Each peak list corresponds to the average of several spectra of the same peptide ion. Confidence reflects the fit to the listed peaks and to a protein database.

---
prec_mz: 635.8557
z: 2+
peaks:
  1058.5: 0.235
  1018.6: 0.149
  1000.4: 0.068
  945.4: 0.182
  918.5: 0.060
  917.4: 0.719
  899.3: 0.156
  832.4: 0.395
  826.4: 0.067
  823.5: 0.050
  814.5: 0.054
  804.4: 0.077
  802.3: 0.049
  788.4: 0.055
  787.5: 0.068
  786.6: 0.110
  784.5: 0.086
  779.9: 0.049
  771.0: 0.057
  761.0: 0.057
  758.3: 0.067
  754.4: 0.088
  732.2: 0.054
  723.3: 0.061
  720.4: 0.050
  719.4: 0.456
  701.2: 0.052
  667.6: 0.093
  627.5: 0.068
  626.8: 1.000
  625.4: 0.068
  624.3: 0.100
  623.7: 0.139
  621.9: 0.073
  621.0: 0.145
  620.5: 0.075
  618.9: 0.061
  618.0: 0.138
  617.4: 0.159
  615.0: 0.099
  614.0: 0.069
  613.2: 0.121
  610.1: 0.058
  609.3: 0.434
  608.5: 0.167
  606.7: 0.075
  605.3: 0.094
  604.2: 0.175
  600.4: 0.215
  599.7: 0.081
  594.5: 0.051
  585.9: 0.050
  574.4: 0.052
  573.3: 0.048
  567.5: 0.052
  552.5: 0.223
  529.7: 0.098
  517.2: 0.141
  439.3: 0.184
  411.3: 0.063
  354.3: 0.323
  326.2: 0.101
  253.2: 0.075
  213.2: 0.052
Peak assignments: 253.2 y2 +PH; 354.3 y3 +T; 517.2 y4 +Y; 604.2 y5 +S; 719.4 y6 +D; 832.4 y7 +I; 945.4 y8 +L; 1058.5 y9 +L; 529.7 y9^2; 213.2 b2 +VI; 326.2 b3 +L; 439.3 b4 +L; 552.5 b5 +I; 754.4 b7 +DS; 917.4 b8 +Y; 1018.6 b9 +T; 701.2 y6-18; 411.3 a4; 626.8 precursor-18^2; 720.4 y6 iso1; 918.5 b8 iso1
Candidates:
#1 VILLIDSYTPH - 0.99
Molecular formula: C60H95N13O17
Protein's organism: Schizosaccharomyces pombe
Order taken from the database: V1-I2, P10-H11

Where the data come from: This sample is of Schizosaccharomyces pombe origin. How were the ions fragmented? By CID. MS2 resolution: low (0.5 m/z tolerance).